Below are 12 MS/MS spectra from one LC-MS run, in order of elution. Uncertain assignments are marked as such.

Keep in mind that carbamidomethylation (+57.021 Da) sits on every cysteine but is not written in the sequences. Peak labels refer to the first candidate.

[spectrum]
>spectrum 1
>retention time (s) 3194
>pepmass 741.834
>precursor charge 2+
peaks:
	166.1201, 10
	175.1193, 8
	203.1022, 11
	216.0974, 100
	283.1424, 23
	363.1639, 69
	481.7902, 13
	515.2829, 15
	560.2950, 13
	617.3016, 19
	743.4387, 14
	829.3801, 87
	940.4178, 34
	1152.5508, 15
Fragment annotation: {"y6+": 617.3016, "y8+": 829.3801, "b2+": 216.0974, "b3+": 363.1639, "y9-NH3+": 940.4178}
Best match: TNFYQPDGNGQNK
Probability correct: 90%
Alternative assignments: nothing close
Elemental formula: C63H91N19O23
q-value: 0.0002

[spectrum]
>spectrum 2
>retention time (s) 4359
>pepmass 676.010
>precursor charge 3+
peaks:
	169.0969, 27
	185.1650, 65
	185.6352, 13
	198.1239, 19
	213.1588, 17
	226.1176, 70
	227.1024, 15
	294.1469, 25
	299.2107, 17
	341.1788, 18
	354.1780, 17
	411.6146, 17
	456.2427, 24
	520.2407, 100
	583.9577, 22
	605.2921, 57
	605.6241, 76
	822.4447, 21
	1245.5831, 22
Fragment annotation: {"y2+": 294.1469, "y4+": 520.2407, "y11+": 1245.5831, "y16+++": 605.2921, "b2+": 213.1588, "y4-CH4SO+": 456.2427, "a2+": 185.1650, "int PQQ": 354.1780, "y16+++ isotope": 605.6241}
Best match: VLPQQSKPGEDDVLPEM(ox)K
Probability correct: 60%
Alternative assignments: nothing close

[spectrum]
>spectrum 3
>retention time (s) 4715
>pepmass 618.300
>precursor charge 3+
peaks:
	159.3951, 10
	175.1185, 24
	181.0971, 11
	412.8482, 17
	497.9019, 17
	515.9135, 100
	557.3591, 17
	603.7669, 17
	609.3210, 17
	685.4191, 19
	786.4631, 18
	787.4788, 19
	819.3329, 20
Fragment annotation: {"y5+": 557.3591, "y7+": 685.4191, "y8+": 786.4631, "b8+": 819.3329}
Best match: FADHGAGYTM(ox)TGAPTIVK
Probability correct: 60%
Alternative assignments: nothing close

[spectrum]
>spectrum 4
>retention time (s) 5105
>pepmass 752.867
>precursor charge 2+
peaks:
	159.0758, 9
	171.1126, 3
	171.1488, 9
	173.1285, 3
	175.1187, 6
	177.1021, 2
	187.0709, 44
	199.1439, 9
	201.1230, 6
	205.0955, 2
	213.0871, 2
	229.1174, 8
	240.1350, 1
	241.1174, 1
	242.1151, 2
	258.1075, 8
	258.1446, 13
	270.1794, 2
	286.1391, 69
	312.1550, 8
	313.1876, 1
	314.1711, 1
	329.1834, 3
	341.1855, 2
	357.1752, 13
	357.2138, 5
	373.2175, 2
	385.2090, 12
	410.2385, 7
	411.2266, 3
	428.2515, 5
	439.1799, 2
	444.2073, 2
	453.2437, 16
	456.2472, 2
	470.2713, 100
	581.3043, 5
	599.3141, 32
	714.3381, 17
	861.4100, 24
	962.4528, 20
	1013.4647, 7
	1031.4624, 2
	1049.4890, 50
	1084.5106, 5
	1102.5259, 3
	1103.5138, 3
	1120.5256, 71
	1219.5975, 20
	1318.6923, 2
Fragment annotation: {"y1+": 175.1187, "y3+": 373.2175, "y4+": 470.2713, "y5+": 599.3141, "y6+": 714.3381, "y7+": 861.4100, "y8+": 962.4528, "y9+": 1049.4890, "y10+": 1120.5256, "y11+": 1219.5975, "b2+": 187.0709, "b3+": 286.1391, "b4+": 385.2090, "b5+": 456.2472, "y4-NH3+": 453.2437, "y5-H2O+": 581.3043, "a2+": 159.0758, "a3+": 258.1446, "a4+": 357.2138, "a5+": 428.2515, "int VA": 171.1126, "int VV-CO": 171.1488, "int VV": 199.1439, "int EV-CO": 201.1230, "int EV": 229.1174, "int VVA": 270.1794, "int DEPP": 439.1799}
Best match: GEVVASTFDEPPTR
Probability correct: 99%
Alternative assignments: nothing close
Elemental formula: C65H101N17O24
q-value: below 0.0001

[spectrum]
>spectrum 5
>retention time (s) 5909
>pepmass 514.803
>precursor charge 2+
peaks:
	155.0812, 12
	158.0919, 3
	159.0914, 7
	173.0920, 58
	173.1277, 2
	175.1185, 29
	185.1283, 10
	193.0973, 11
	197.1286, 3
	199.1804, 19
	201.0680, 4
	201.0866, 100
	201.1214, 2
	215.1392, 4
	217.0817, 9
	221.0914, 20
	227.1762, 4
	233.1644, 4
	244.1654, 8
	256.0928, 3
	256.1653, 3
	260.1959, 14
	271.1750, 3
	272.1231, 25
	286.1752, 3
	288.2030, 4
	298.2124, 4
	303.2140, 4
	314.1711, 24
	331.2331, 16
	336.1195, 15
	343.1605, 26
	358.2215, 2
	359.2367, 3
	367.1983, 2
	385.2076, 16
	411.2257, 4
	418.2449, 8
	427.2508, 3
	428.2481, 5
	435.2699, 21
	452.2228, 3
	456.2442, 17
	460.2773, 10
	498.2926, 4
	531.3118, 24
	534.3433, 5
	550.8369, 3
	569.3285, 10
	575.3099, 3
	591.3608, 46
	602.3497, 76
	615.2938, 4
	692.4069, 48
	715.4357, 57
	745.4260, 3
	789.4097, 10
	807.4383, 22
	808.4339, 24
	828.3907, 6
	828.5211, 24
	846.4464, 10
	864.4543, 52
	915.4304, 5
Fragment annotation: {"y2+": 260.1959, "y3+": 331.2331, "y4+": 460.2773, "y5+": 531.3118, "y6+": 602.3497, "y7+": 715.4357, "y7++": 358.2215, "y8+": 828.5211, "b2+": 201.0866, "b3+": 314.1711, "b4+": 427.2508, "b5+": 498.2926, "b6+": 569.3285, "a2+": 173.0920, "a3+": 286.1752, "int LA": 185.1283, "int IL-CO": 199.1804, "int IL": 227.1762, "int LAA": 256.1653, "int AAE": 272.1231, "int ILA": 298.2124, "int AAEA": 343.1605, "int LAAE": 385.2076}
Best match: AEILAAEALK
Probability correct: 99%
Alternative assignments: nothing close
Elemental formula: C46H81N11O15
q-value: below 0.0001
Apparently also in the isolation window: YGDTGVFLR, charge 2, m/z 514.26; its peaks: y1+ 175.1185, b2+ 221.0914, y2+ 288.2030, b3+ 336.1195, y3+ 435.2699, y5+ 591.3608, y6+ 692.4069, y7+ 807.4383, y8+ 864.4543

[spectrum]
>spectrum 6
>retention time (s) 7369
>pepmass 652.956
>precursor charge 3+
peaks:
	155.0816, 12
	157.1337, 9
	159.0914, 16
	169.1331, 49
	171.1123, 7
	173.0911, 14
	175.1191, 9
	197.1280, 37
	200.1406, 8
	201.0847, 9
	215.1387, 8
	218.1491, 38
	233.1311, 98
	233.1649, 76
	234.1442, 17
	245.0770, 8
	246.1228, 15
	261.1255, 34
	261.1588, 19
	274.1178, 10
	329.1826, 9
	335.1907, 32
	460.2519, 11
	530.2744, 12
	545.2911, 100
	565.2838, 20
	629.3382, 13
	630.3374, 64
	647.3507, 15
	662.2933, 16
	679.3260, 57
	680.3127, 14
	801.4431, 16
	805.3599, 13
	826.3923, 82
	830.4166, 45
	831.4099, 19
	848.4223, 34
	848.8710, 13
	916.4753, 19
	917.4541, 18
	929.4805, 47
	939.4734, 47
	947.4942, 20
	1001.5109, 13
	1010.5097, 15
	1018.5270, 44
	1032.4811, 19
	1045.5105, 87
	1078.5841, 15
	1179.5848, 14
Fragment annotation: {"y2+": 218.1491, "y5+": 545.2911, "y8+": 917.4541, "y9+": 1032.4811, "y14++": 848.8710, "b2+": 261.1255, "y2-H2O+": 200.1406, "y3-H2O+": 329.1826, "b2-CH4SO+": 197.1280, "a2+": 233.1311, "W immonium": 159.0914}
Best match: M(ox)LSWDEFDKEDPTEAK
Probability correct: 90%
Alternative assignments: nothing close
Elemental formula: C85H125N19O32S
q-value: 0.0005
Apparently also in the isolation window: EAPLHVSNVAIFNTETSK, charge 3, m/z 653.01; its peaks: b2+ 201.0847, y2+ 234.1442, y3+ 335.1907, y5+ 565.2838, b6+ 647.3507, y6+ 679.3260, y7+ 826.3923, b8+ 848.4223, y8+ 939.4734, b9+ 947.4942, y9+ 1010.5097, b10+ 1018.5270

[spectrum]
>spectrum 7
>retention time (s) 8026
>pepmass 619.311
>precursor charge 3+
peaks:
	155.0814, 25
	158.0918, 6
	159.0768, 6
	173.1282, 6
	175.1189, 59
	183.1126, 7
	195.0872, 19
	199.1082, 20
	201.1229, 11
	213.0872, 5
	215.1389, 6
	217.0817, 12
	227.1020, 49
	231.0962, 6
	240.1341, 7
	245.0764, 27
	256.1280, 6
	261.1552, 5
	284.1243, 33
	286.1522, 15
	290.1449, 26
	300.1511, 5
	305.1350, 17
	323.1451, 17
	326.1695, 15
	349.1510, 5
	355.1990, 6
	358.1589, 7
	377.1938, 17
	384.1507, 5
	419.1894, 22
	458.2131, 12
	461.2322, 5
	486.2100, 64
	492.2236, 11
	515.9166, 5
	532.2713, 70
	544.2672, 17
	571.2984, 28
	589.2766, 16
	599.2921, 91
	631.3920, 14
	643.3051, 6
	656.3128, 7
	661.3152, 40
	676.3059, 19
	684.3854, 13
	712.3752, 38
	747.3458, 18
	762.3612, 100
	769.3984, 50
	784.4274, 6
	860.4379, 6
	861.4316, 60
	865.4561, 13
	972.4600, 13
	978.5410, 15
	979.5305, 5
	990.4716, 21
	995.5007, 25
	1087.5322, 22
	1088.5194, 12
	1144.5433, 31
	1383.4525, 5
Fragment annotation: {"y1+": 175.1189, "y2+": 290.1449, "y3+": 419.1894, "y4+": 532.2713, "y5+": 661.3152, "y6+": 762.3612, "y7+": 861.4316, "y8+": 990.4716, "y9+": 1087.5322, "y9++": 544.2672, "y10+": 1144.5433, "b2+": 195.0872, "b3+": 323.1451, "b4+": 486.2100, "b5+": 599.2921, "b5++": 300.1511, "b6+": 712.3752, "b7+": 769.3984, "b9+": 995.5007, "y1-NH3+": 158.0918, "y5-H2O+": 643.3051, "y8-H2O+": 972.4600, "b3-H2O+": 305.1350, "a4+": 458.2131, "a5+": 571.2984, "a6+": 684.3854, "int GP": 155.0814, "int VT-CO": 173.1282, "int VT-H2O": 183.1126, "int PE-CO": 199.1082, "int VT": 201.1229, "int TE-H2O": 213.0872, "int ED-CO": 217.0817, "int PE": 227.1020, "int TE": 231.0962, "int ED": 245.0764, "int GPE": 284.1243, "int PEV": 326.1695, "int GQY": 349.1510, "int LED": 358.1589}
Best match: HGQYILGPEVTELEDR
Probability correct: 99%
Alternative assignments: nothing close
Elemental formula: C81H126N22O28
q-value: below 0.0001

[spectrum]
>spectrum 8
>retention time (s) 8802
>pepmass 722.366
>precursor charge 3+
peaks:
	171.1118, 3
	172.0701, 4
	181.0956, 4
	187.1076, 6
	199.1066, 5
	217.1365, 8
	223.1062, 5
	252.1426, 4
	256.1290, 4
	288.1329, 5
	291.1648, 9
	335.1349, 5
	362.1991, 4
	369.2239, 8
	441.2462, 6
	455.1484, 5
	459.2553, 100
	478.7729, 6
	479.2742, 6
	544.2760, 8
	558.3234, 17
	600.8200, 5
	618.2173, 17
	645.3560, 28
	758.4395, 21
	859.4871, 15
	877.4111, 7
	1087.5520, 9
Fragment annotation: {"y3+": 291.1648, "y4+": 362.1991, "y5+": 459.2553, "y6+": 558.3234, "y7+": 645.3560, "y8+": 758.4395, "y9+": 859.4871, "y10++": 478.7729, "y5-H2O+": 441.2462, "b5-NH3+": 455.1484, "b6-NH3+": 618.2173, "int PT-CO": 171.1118, "int GN": 172.0701, "int PT-H2O": 181.0956, "int SV": 187.1076, "int PT": 199.1066, "int TGP": 256.1290, "int GNY": 335.1349, "y10++ isotope": 479.2742}
Best match: DGQGNYIVGFTGPTLSVPAGSK
Probability correct: 90%
Alternative assignments: nothing close
Elemental formula: C96H149N25O32
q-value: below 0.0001

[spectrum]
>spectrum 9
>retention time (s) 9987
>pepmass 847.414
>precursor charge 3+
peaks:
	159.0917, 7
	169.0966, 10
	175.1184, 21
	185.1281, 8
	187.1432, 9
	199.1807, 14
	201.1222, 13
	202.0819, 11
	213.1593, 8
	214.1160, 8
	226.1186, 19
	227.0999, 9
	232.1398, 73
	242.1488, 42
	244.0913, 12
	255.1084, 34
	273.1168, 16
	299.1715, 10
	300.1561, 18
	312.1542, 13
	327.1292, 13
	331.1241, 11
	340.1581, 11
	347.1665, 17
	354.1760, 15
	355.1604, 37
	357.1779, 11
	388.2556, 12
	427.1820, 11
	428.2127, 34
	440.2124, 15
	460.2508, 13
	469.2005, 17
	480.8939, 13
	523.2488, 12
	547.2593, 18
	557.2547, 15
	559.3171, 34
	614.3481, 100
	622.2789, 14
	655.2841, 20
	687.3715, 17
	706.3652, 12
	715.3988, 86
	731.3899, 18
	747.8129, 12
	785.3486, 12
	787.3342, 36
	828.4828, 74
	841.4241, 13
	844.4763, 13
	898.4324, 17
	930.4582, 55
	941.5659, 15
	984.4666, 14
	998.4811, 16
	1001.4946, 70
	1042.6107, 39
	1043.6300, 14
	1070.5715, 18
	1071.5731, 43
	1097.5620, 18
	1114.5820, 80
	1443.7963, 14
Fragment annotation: {"y1+": 175.1184, "y2+": 232.1398, "y3+": 347.1665, "y4+": 460.2508, "y5+": 559.3171, "y6+": 687.3715, "y8+": 930.4582, "y9+": 1001.4946, "y10+": 1114.5820, "b3+": 273.1168, "b7+": 787.3342, "y9-NH3+": 984.4666, "y10-NH3+": 1097.5620, "b3-H2O+": 255.1084, "b4-H2O+": 354.1760, "b4-NH3+": 355.1604, "b5-NH3+": 469.2005, "b6-NH3+": 655.2841, "int LA": 185.1281, "int TV": 201.1222, "int VL": 213.1593, "int VN": 214.1160, "int DQ": 244.0913, "int LAN": 299.1715, "int DPV": 312.1542, "int EQV": 357.1779, "int DPVD": 427.1820, "int PVDQ": 440.2124, "W immonium": 159.0917}
Best match: NGTVNWDPVDQTVLANEQVIDGR
Probability correct: 99%
Alternative assignments: nothing close
Elemental formula: C108H170N32O39
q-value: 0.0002
Apparently also in the isolation window: ADLQIDDLNVASNETLITPEQLK, charge 3, m/z 847.44; its peaks: b3+ 300.1561, y3+ 388.2556, b4+ 428.2127, y5+ 614.3481, y6+ 715.3988, y7+ 828.4828, y8+ 941.5659, b9+ 998.4811, y9+ 1042.6107

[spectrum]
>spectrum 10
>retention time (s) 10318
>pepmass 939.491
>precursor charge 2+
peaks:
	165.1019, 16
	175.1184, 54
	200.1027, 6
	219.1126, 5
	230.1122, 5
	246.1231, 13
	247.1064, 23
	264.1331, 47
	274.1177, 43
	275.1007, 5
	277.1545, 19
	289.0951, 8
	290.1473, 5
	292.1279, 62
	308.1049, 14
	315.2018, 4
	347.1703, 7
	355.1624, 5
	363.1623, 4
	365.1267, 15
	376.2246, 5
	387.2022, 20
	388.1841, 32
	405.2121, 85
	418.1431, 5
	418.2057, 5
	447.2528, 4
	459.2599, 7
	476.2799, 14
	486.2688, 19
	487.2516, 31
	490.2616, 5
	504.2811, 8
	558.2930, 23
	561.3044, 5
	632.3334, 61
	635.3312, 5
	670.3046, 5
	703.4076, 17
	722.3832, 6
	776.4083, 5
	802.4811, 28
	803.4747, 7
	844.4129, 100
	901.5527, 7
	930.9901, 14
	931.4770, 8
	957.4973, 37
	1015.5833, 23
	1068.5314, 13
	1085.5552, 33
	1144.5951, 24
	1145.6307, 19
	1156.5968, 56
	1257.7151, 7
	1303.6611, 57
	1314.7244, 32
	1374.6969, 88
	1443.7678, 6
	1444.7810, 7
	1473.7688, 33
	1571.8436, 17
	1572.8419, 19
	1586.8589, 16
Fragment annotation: {"y1+": 175.1184, "y2+": 290.1473, "y4+": 490.2616, "y5+": 561.3044, "y6+": 632.3334, "y8+": 844.4129, "y9+": 957.4973, "y10+": 1085.5552, "y11+": 1156.5968, "y12+": 1303.6611, "y13+": 1374.6969, "y14+": 1473.7688, "y15+": 1586.8589, "b2+": 292.1279, "b3+": 405.2121, "b4+": 504.2811, "b6+": 722.3832, "y10-NH3+": 1068.5314, "b2-H2O+": 274.1177, "b2-NH3+": 275.1007, "b3-H2O+": 387.2022, "b3-NH3+": 388.1841, "b4-H2O+": 486.2688, "b4-NH3+": 487.2516, "b5-NH3+": 558.2930, "a2+": 264.1331, "int AQ": 200.1027, "int AF": 219.1126, "int AAS": 230.1122, "int YL": 277.1545, "int FAQ": 347.1703, "int PDAA": 355.1624, "int YLV": 376.2246, "int AFAQ": 418.2057}
Best match: QYLVAFAQLPDAASLDR
Probability correct: 99%
Alternative assignments: nothing close
Elemental formula: C85H132N22O26
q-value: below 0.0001
Apparently also in the isolation window: FCGAEGLENVVNLSTLR, charge 2, m/z 939.97; its peaks: b2+ 308.1049, b3+ 365.1267, y4+ 476.2799, y6+ 703.4076, y7+ 802.4811, y9+ 1015.5833, y11+ 1257.7151, y13+ 1443.7678, y15+ 1571.8436

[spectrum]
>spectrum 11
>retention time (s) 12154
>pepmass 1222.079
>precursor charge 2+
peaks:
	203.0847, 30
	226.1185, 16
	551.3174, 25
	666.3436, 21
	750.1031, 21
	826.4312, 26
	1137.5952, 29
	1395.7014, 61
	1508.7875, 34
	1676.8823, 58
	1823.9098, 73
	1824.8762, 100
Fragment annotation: {"y5+": 551.3174, "y6+": 666.3436, "y13+": 1395.7014, "y14+": 1508.7875, "y17+": 1823.9098, "b2+": 203.0847}
Best match: AMICGSPSMLEETSAVLDSFGLK
Probability correct: 90%
Alternative assignments: nothing close
Elemental formula: C104H171N25O36S3
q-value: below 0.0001

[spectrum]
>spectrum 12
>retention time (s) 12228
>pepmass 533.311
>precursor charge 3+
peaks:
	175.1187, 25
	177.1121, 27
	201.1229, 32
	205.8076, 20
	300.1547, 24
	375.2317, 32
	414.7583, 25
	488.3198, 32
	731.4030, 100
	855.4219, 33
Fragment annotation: {"y1+": 175.1187, "y3+": 375.2317, "y4+": 488.3198, "y6+": 731.4030, "a2+": 201.1229, "int DIA": 300.1547}
Best match: VEDIALLLNELISR
Probability correct: 90%
Alternative assignments: nothing close
Elemental formula: C71H124N18O23
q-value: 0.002

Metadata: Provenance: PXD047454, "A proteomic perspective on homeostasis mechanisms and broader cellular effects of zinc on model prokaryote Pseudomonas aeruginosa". Biological source: Pseudomonas aeruginosa PAO1. Cell pellets lysed in HEPES/SDS, benzonase, DTT/iodoacetamide, magnetic bead (SP3-like) clean-up, trypsin digestion; C18 nanoLC 240-min gradient on Q Exactive, DDA top10 and DIA 24 m/z windows. Conditions of this sample: material: cells; medium: M9 minimal medium; time: 16 h (mid-log phase). The proteins underwent trypsin digestion. The instrument used was Q Exactive.